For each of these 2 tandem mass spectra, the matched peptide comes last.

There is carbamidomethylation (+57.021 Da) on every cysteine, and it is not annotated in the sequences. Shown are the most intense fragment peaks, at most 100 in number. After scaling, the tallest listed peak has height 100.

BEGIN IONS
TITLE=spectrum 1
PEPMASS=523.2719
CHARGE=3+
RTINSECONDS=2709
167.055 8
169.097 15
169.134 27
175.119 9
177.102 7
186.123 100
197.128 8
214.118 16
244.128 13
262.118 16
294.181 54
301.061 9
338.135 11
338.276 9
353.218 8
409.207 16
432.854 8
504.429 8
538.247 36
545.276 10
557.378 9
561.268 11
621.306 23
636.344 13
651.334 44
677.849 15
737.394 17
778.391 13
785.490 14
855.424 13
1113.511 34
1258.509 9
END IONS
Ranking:
1. NVLKEEGFIEDFK (prob. 99%)
Peak identities: 186.123 a2, 214.118 b2, 294.181 y2, 409.207 y3, 538.247 y4, 621.306 y10(2+), 651.334 y5, 677.849 y11(2+), 855.424 y7, 1113.511 y9

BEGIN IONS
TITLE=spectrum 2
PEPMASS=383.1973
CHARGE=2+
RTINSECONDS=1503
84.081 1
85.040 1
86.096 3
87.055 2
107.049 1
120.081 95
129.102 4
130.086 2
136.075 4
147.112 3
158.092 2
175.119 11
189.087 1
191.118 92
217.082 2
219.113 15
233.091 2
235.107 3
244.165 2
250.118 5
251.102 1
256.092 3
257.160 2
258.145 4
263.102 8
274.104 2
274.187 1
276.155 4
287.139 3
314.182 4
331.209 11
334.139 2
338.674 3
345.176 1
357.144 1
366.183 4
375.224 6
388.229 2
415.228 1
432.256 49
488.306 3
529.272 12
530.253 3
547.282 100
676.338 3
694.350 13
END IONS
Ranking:
1. AFDTGVR (prob. 99%)
Peak identities: 120.081 F immonium, 158.092 y1-NH3, 175.119 y1, 189.087 int DT-CO, 191.118 a2, 217.082 int DT, 219.113 b2, 235.107 int FD-CO, 256.092 int DTG-H2O, 257.160 y2-NH3, 258.145 int TGV, 263.102 int FD, 274.104 int DTG, 274.187 y2, 314.182 y3-NH3, 331.209 y3, 334.139 b3, 338.674 y6-H2O(2+), 415.228 y4-NH3, 432.256 y4, 529.272 y5-H2O, 530.253 y5-NH3, 547.282 y5, 676.338 y6-H2O, 694.350 y6

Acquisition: Eight temperate bacteriophages isolated from clinical enterohemorrhagic E. coli isolates were characterized by genome sequencing, electron microscopy and receptor identification. Proteomics of CsCl-purified phage particles confirmed which predicted phage proteins are present in the virions. Each run is one purified phage. Cleavage enzyme: trypsin. The mass spectrometer used was Orbitrap Fusion Lumos, with HCD as the fragmentation method.